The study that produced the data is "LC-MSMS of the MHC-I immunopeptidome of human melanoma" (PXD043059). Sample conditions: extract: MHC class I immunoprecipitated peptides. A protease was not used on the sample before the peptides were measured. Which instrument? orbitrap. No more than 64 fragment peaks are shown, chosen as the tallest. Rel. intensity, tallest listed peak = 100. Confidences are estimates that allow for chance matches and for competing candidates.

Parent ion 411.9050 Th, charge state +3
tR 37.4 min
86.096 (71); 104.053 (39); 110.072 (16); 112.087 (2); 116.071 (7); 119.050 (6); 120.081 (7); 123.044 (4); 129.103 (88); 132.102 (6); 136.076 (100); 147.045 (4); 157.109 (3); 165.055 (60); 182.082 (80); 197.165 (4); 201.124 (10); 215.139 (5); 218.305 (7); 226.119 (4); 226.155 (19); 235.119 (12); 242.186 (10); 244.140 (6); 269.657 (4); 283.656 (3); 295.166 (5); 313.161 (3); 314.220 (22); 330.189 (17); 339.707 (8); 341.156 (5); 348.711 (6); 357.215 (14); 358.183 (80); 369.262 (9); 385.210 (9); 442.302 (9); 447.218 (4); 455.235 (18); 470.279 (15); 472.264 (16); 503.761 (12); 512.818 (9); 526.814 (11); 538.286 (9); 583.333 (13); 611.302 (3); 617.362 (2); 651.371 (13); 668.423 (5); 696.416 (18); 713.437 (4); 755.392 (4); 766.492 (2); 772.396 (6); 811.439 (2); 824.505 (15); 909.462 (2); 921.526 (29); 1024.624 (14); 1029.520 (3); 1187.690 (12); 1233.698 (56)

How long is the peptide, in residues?
Its length is 10 residues.

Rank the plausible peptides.
RSNPKLKDLY (confidence 99%)

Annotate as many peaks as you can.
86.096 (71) [immonium L/I]; 104.053 (39) [unknown]; 110.072 (16) [unknown]; 112.087 (2) [immonium R-NH3]; 116.071 (7) [unknown]; 119.050 (6) [unknown]; 120.081 (7) [unknown]; 123.044 (4) [unknown]; 129.103 (88) [unknown]; 132.102 (6) [unknown]; 136.076 (100) [immonium Y]; 147.045 (4) [unknown]; 157.109 (3) [unknown]; 165.055 (60) [unknown]; 182.082 (80) [y1]; 197.165 (4) [unknown]; 201.124 (10) [unknown]; 215.139 (5) [unknown]; 218.305 (7) [unknown]; 226.119 (4) [unknown]; 226.155 (19) [PK internal]; 235.119 (12) [unknown]; 242.186 (10) [KL internal]; 244.140 (6) [b2]; 269.657 (4) [unknown]; 283.656 (3) [b5-NH3²⁺]; 295.166 (5) [y2]; 313.161 (3) [unknown]; 314.220 (22) [unknown]; 330.189 (17) [a3]; 339.707 (8) [b6-H2O²⁺]; 341.156 (5) [b3-NH3]; 348.711 (6) [b6²⁺]; 357.215 (14) [LKD internal]; 358.183 (80) [b3]; 369.262 (9) [unknown]; 385.210 (9) [unknown]; 442.302 (9) [unknown]; 447.218 (4) [unknown]; 455.235 (18) [b4]; 470.279 (15) [b8²⁺]; 472.264 (16) [unknown]; 503.761 (12) [unknown]; 512.818 (9) [unknown]; 526.814 (11) [b9²⁺]; 538.286 (9) [y4]; 583.333 (13) [b5]; 611.302 (3) [unknown]; 617.362 (2) [unknown]; 651.371 (13) [y5]; 668.423 (5) [a6]; 696.416 (18) [b6]; 713.437 (4) [unknown]; 755.392 (4) [unknown]; 766.492 (2) [unknown]; 772.396 (6) [unknown]; 811.439 (2) [unknown]; 824.505 (15) [b7]; 909.462 (2) [unknown]; 921.526 (29) [b8-H2O]; 1024.624 (14) [unknown]; 1029.520 (3) [unknown]; 1187.690 (12) [unknown]; 1233.698 (56) [precursor]

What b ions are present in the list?
b2, b3, b4, b5, b6, b7, b8 and b9.

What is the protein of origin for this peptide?
FACT complex subunit SPT16 (SUPT16H, Q9Y5B9), residues 657 to 666.

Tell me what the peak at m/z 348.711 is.
Identity of m/z 348.711: b6²⁺ - the first 6 residues (RSNPKL), charge 2+.